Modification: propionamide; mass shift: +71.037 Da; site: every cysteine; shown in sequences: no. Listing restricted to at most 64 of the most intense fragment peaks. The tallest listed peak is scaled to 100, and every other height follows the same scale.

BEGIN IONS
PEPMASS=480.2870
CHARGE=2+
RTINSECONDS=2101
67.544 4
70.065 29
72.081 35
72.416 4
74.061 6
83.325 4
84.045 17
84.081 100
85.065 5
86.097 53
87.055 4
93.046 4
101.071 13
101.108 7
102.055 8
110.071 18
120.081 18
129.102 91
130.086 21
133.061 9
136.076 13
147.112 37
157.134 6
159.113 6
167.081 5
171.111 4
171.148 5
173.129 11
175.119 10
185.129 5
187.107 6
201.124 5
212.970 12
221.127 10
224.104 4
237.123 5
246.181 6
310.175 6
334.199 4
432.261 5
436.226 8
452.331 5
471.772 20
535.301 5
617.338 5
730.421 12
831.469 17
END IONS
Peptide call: KTINAWVK
Chance of being right: 0.99
Modifications: none
Explained intensity: 61%
Bonds covered: 6 of 7
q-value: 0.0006
Source protein: Leukocyte elastase inhibitor (SERPINB1, Q1JPB0)
Order taken from the database: N4-A5
What each peak is: 72.081 -> Imm-V, 74.061 -> Imm-T, 84.081 -> Imm-K-NH3, 86.097 -> Imm-L/I, 87.055 -> Imm-N, 101.108 -> a1, 129.102 -> y1-H2O, 130.086 -> y1-NH3, 147.112 -> y1, 246.181 -> y2, 432.261 -> y3, 471.772 -> precursor-NH3²⁺, 617.338 -> y5, 730.421 -> y6, 831.469 -> y7

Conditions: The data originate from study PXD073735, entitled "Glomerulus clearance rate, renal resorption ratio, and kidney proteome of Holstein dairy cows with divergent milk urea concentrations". Sample origin: Bos taurus. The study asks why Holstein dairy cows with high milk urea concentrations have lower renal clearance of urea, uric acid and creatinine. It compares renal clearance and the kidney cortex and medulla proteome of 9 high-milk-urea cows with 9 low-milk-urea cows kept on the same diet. Sample conditions: strain: German Holstein; material: kidney cortex and medulla; medium: total mixed ration, 15% crude protein. Proteolytic enzyme: trypsin. The instrument was Q Exactive HF.